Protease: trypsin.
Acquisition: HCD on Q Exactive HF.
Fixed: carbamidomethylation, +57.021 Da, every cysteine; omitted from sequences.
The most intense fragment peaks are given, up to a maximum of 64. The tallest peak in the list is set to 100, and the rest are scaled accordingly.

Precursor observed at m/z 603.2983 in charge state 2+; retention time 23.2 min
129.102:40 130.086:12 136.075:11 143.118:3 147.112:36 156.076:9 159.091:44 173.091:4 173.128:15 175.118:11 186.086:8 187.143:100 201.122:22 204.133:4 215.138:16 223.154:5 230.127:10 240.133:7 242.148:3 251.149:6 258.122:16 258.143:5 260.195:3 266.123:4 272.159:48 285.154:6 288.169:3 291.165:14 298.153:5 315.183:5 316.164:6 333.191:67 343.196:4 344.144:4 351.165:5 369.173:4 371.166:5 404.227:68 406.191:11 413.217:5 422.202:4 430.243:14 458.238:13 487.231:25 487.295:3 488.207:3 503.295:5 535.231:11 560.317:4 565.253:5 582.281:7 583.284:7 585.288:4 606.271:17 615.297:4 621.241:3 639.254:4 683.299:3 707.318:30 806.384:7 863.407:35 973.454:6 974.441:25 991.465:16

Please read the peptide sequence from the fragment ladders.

The precursor at m/z 603.2983, charge 2+, has a neutral mass of 1204.582 Da.

y series from the C-terminal end, starting value H2O + H+ (19.018):
y1 147.112: +128.094 = K
y2 204.133: +57.021 = G
y3 291.165: +87.032 = S
y4 406.191: +115.026 = D
y5 535.231: +129.040 = E
y6 606.271: +71.040 = A
y7 707.318: +101.047 = T
y8 806.384: +99.066 = V
y9 863.407: +57.023 = G
y10 991.465: +128.058 = Q
The last y ion falls 214.12 short of MH+, which corresponds to a gap consistent with L/I + T

b series read N-terminus first; origin at a proton (1.007):
b2 215.138: +214.131 = a gap consistent with L/I + T
b3 343.196: +128.058 = Q

These steps get as far as (214.131 Da)QGVTAEDSGK, leaving the gaps open.

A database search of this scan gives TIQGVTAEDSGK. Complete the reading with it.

214.131 = TI (calculated 214.132)
Peptide mass: 1204.594 Da (calculated).

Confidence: 99%
Peak assignments: a2 at 187.143 | internal-VTA at 272.159 | y1-18 at 129.102 | y1 at 147.112 | y9 at 863.407 | y7 at 707.318 | y10-17 at 974.441 | y10-18^2 at 487.231 | internal-VT at 201.122 | y6 at 606.271 | b2 at 215.138 | y10 at 991.465 | internal-VT-28 at 173.128 | y3 at 291.165 | y1-17 at 130.086 | y5 at 535.231 | y4 at 406.191 | internal-QG at 186.086 | internal-GVT-18 at 240.133 | y8 at 806.384 | y10-18 at 973.454 | internal-QGV at 285.154 | internal-GVT at 258.143 | y2 at 204.133 | internal-TA at 173.091 | b3 at 343.196 | internal-IQ at 242.148